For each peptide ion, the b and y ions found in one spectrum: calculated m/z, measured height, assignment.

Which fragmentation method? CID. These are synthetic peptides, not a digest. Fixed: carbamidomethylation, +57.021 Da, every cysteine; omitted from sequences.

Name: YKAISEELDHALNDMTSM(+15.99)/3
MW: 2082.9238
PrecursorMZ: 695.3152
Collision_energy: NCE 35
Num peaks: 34
253.085 28 y2
282.163 1 b5++
292.166 8 b2
354.133 16 y3
363.203 2 b3
411.206 1 b7++
476.287 5 b4
485.173 7 y4
518.215 2 y9++
525.261 3 b9++
575.729 4 y10++
593.791 7 b10++
600.200 6 y5
629.309 27 b11++
632.271 6 y11++
685.851 71 b12++
714.243 7 y6
742.873 26 b13++
761.313 4 y13++
800.386 29 b14++
804.829 4 y14++
821.404 5 b7
865.906 100 b15++
896.890 4 y16++
898.365 5 y8
934.488 4 b8
960.938 49 y17++
1035.423 1 y9
1049.515 4 b9
1150.450 1 y10
1186.574 2 b10
1257.611 1 b11
1263.534 1 y11
1484.738 1 b13

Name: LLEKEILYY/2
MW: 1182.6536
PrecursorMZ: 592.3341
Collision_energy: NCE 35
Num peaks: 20
182.081 20 y1
227.175 11 b2
345.145 63 y2
356.218 3 b3
363.723 1 b6++
420.265 2 b7++
458.229 13 y3
479.250 4 y7++
484.313 5 b4
501.797 42 b8++
535.792 2 y8++
571.313 2 y4
613.356 4 b5
700.355 1 y5
726.440 30 b6
828.450 8 y6
839.524 100 b7
957.493 40 y7
1002.587 98 b8
1070.577 2 y8

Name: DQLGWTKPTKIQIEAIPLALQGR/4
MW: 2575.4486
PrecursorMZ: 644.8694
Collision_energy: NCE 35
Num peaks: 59
232.140 1 y2
237.145 1 y4++
244.093 1 b2
329.206 1 y6++
357.177 1 b3
360.199 6 y3
377.732 60 y7++
414.198 1 b4
415.214 1 b7++
423.571 2 b11+++
434.274 1 y8++
466.258 1 b12+++
469.793 1 y9++
473.283 13 y4
514.264 1 b9++
517.319 1 y14+++
534.314 1 y10++
544.320 20 y5
546.966 5 b14+++
551.002 1 y15+++
570.646 17 b15+++
578.311 3 b10++
600.278 4 b5
634.854 1 b11++
654.885 14 y12++
657.404 5 y6
659.733 1 y18+++
678.386 6 b18+++
698.883 1 b12++
701.325 1 b6
702.065 5 b19+++
711.427 1 y13++
721.760 2 y19+++
740.767 4 y20+++
754.457 37 y7
755.425 18 b13++
775.475 1 y14++
778.462 21 y21+++
801.453 2 b22+++
819.946 3 b14++
821.148 1 y22+++
829.420 2 b7
855.465 55 b15++
867.541 1 y8
874.525 2 y16++
912.007 100 b16++
926.473 1 b8
938.573 1 y17++
938.578 1 y9
960.533 1 b17++
1017.075 7 b18++
1027.521 1 b9
1052.594 10 b19++
1067.621 1 y10
1110.647 1 y20++
1155.616 1 b10
1173.165 1 b21++
1180.705 1 y11
1268.700 1 b11

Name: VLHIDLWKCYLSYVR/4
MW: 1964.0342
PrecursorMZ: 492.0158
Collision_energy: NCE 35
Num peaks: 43
175.119 1 y1
213.160 2 b2
219.129 2 y3++
232.155 1 b4++
262.645 9 y4++
274.187 12 y2
289.668 1 b5++
319.187 1 y5++
346.211 1 b6++
350.219 2 b3
363.523 1 y8+++
389.211 1 b9+++
425.550 2 y9+++
437.251 18 y3
439.250 3 b7++
443.566 4 b10+++
463.245 9 y10+++
463.303 9 b4
480.734 3 y7++
481.260 53 b11+++
501.587 2 y11+++
503.298 1 b8++
510.271 26 b12+++
524.283 86 y4
539.282 1 y12+++
564.625 1 b13+++
578.330 4 b5
583.313 5 b9++
584.968 5 y13+++
597.648 1 b14+++
622.663 2 y14+++
637.367 3 y5
637.821 3 y9++
664.845 100 b10++
691.414 2 b6
721.387 25 b11++
751.877 1 y11++
764.903 6 b12++
800.430 1 y6
808.419 1 y12++
846.434 1 b13++
877.493 2 b7
1165.619 1 b9

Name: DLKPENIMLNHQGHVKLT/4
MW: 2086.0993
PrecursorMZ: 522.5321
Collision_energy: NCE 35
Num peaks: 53
179.110 1 b3++
181.126 1 y3++
229.118 3 b2
233.150 1 y2
261.489 1 y7+++
292.158 1 b5++
299.190 1 y5++
307.175 1 y8+++
327.700 1 y6++
345.189 1 y9+++
349.179 3 b6++
357.213 1 b3
361.245 3 y3
391.730 6 y7++
405.721 4 b7++
454.266 2 b4
460.259 8 y8++
460.313 8 y4
464.259 9 y12+++
471.242 3 b8++
478.578 1 b12+++
497.586 2 b13+++
502.273 3 y13+++
543.272 3 b14+++
545.287 1 y14+++
573.823 46 y10++
576.295 1 b15+++
577.638 25 y15+++
583.309 5 b5
597.372 1 y5
618.993 3 b16+++
639.343 100 y11++
653.335 1 b11++
654.393 2 y6
656.688 8 b17+++
658.031 2 y17+++
695.885 10 y12++
697.352 37 b6
717.364 1 b12++
745.875 1 b13++
752.906 2 y13++
782.452 2 y7
810.436 20 b7
814.404 1 b14++
817.428 1 y14++
863.938 1 b15++
865.954 1 y15++
919.511 1 y8
941.476 3 b8
1033.554 1 y9
1054.560 1 b9
1146.638 1 y10
1168.603 1 b10

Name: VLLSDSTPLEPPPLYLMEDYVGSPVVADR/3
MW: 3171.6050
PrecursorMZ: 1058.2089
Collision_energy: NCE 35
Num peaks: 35
326.244 1 b3
361.183 4 y3
372.206 2 y7++
413.276 1 b4
460.251 11 y4
528.303 4 b5
589.296 2 y11++
653.817 3 y12++
656.373 64 y6
716.383 12 b7
719.338 1 y13++
743.405 55 y7
800.426 100 y8
813.435 11 b8
857.411 1 y15++
899.495 35 y9
926.519 8 b9
962.480 10 y17++
1011.006 16 y18++
1062.558 7 y10
1124.054 9 y20++
1152.615 10 b11
1177.585 12 y11
1180.596 6 y21++
1306.627 9 y12
1323.162 8 y24++
1346.720 3 b13
1380.675 14 y25++
1424.192 1 y26++
1437.668 13 y13
1459.804 5 b14
1480.734 3 y27++
1713.815 2 y15
1923.952 1 y17
1996.035 2 b18

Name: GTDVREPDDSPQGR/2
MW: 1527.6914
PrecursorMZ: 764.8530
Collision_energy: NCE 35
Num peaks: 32
232.140 1 y2
274.103 1 b3
360.199 1 y3
373.172 1 b4
378.188 1 b7++
387.672 1 y7++
435.701 1 b8++
436.199 1 y8++
457.252 3 y4
493.215 1 b9++
500.720 1 y9++
529.273 3 b5
544.284 100 y5
578.771 3 y10++
585.257 1 b11++
628.305 76 y11++
649.286 1 b12++
658.315 7 b6
659.311 28 y6
677.797 1 b13++
685.818 3 y12++
736.342 1 y13++
774.338 1 y7
870.395 23 b8
871.390 24 y8
985.422 71 b9
1000.433 5 y9
1072.454 3 b10
1156.534 1 y10
1169.507 1 b11
1297.566 1 b12
1354.587 1 b13